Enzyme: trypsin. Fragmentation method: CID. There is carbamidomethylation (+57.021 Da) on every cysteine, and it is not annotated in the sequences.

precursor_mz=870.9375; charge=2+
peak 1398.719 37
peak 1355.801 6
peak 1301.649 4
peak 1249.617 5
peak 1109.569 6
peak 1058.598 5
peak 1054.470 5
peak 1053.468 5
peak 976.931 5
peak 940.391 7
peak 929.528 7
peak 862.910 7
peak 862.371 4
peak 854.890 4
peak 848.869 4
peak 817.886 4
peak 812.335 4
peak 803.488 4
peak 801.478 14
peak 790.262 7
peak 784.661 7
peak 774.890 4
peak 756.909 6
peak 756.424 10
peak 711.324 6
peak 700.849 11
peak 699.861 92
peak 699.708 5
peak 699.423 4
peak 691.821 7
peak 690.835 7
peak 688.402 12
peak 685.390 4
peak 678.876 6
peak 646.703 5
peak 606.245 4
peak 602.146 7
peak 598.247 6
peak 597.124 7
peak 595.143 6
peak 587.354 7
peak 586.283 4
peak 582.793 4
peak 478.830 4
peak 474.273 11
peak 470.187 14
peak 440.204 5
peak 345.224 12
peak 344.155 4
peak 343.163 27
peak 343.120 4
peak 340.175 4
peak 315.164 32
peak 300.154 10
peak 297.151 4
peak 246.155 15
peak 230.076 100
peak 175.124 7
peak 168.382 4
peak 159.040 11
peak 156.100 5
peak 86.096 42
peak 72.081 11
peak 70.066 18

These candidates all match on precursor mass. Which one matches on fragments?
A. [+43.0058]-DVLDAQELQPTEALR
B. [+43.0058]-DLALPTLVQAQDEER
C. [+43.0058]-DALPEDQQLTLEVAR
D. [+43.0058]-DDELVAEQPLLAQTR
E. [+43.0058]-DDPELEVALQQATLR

Option C. Tally of matched b and y ions: 1 for A, 4 for B, 16 for C, 1 for D and 1 for E.

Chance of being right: 0.85
Peaks accounted for:
- 70.07: immonium P
- 72.08: immonium V
- 86.10: immonium L/I
- 159.04: b1
- 230.08: b2
- 246.16: y2
- 300.15: internal EVA
- 315.16: a3
- 343.16: b3
- 345.22: y3
- 470.19: internal PEDQ
- 474.27: y4
- 587.35: y5
- 598.25: internal PEDQQ
- 688.40: y6
- 699.86: y12²⁺
- 711.32: internal PEDQQL
- 801.48: y7
- 812.34: b7
- 929.53: y8
- 940.39: b8
- 1053.47: b9
- 1054.47: b9 13C
- 1249.62: b11-H2O
- 1301.65: y11
- 1398.72: y12